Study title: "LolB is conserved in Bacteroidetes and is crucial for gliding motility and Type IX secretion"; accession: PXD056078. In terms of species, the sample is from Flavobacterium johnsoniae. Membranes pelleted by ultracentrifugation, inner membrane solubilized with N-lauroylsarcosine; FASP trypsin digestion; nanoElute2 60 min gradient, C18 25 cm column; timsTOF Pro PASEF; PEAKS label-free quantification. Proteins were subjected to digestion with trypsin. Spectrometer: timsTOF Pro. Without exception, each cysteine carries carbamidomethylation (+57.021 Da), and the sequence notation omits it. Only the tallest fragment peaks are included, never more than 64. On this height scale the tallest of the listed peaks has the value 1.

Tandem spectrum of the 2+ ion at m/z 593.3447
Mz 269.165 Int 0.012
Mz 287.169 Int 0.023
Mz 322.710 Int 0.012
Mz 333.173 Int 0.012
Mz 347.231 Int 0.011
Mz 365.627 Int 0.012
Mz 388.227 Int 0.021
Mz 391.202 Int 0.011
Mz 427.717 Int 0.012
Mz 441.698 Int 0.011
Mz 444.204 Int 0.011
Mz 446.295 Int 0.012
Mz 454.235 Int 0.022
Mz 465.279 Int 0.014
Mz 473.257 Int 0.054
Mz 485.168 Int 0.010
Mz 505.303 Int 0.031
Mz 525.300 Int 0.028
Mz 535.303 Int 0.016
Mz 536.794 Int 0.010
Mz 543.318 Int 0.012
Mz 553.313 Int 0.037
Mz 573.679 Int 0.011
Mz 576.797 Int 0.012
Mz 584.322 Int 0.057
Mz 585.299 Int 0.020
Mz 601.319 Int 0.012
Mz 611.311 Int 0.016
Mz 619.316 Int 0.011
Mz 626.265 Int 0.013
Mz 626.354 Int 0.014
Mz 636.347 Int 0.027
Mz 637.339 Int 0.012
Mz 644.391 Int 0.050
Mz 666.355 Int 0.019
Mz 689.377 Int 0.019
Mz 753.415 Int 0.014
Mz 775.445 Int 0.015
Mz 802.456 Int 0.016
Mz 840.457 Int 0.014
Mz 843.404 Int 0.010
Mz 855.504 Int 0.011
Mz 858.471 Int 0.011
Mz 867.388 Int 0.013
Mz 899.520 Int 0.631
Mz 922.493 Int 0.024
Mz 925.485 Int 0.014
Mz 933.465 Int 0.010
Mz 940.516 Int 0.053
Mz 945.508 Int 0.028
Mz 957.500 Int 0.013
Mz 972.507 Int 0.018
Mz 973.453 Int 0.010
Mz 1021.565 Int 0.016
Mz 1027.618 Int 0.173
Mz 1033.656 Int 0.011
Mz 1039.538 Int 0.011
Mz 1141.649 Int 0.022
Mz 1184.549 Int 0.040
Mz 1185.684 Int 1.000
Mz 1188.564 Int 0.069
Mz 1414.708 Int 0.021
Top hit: TGKPLENVTVK
Estimated confidence: near certain, 99%
PTMs: none | Mass error: -1.4 ppm | Bond coverage: 8 of 10 | Taxon: Flavobacterium johnsoniae | Observed mass: 1184.675 Da | Residues whose order the peaks leave open: T1-G2, V10-K11
Peak labels:
* 347.231 = y_3
* 446.295 = y_4
* 689.377 = y_6
* 802.456 = y_7
* 899.520 = y_8
* 1027.618 = y_9
* 287.169 = b_3
* 626.354 = b_6
* 940.516 = b_9
* 543.318 = y_5-NH3
* 505.303 = y_9-H2O^2
* 269.165 = b_3-H2O
* 922.493 = b_9-H2O
* 1021.565 = b_10-H2O
* 1185.684 = parent